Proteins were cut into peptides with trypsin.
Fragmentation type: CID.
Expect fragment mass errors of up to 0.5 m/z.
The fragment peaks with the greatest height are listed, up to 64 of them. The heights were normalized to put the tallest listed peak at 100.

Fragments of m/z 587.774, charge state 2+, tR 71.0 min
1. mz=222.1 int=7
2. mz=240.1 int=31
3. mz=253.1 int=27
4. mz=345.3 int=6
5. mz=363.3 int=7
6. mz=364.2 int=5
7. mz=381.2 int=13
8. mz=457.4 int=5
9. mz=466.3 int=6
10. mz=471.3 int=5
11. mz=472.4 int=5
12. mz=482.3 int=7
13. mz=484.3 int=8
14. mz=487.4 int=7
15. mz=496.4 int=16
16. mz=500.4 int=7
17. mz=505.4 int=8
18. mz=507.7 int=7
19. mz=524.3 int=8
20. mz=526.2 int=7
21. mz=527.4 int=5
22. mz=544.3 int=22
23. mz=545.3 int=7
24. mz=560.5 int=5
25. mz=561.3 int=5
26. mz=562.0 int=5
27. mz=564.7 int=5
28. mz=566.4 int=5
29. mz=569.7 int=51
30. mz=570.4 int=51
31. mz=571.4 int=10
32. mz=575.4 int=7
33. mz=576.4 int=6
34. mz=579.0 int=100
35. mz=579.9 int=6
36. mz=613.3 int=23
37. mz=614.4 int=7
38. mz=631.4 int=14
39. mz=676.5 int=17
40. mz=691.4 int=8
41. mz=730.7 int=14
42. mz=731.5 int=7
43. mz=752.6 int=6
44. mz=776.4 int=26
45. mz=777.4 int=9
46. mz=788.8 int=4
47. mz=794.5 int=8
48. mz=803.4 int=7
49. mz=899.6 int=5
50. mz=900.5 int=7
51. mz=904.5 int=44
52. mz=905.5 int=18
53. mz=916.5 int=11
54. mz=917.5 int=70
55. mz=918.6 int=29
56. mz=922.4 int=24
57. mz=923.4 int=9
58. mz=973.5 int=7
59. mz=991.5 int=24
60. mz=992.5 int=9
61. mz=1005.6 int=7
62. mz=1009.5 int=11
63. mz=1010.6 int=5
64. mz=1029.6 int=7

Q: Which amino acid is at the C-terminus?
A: Phenylalanine (F)

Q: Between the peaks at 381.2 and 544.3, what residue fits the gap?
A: They sit 163.1 apart, and that matches tyrosine (Y) (residue mass 163.1).

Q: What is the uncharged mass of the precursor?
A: 1173.533 Da, which is the difference m/z − 1.00728 multiplied by 2.

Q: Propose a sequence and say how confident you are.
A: EKPEFYQSF (99%)

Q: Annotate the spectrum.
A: 240.1 [b2-H2O], 253.1 [y2], 381.2 [y3], 466.3 [b4-H2O], 484.3 [b4], 505.4 [b8^2], 544.3 [y4], 545.3 [y4 isotope], 579.0 [parent-H2O^2], 613.3 [b5-H2O], 631.4 [b5], 691.4 [y5], 776.4 [b6-H2O], 794.5 [b6], 803.4 [y6-NH3], 904.5 [b7-H2O], 917.5 [y7], 918.6 [y7 isotope], 922.4 [b7], 923.4 [b7 isotope], 991.5 [b8-H2O], 1009.5 [b8], 1010.6 [b8 isotope]

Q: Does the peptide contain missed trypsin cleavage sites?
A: No.